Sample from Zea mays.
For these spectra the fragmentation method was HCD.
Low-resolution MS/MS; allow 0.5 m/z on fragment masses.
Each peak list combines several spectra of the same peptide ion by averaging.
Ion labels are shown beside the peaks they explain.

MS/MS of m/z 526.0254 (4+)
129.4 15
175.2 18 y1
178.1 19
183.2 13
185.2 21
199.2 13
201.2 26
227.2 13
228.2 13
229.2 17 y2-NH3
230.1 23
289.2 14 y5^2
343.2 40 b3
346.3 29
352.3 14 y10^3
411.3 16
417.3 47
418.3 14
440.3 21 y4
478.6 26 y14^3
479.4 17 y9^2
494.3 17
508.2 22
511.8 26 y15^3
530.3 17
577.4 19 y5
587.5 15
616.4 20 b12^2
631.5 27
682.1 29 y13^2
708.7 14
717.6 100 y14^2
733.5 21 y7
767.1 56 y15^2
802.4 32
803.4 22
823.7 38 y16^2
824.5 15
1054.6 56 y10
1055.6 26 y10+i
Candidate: INDILVAGNHPSHGVHGHAR
Estimated probability: 0.99
Modified residues: none; Formula: C90H141N33O26; Intensity explained: 56%; Cleavages seen: 12 of 19; Residues whose order the peaks leave open: I1-D3, G8-H10, G14-V15, G17-A19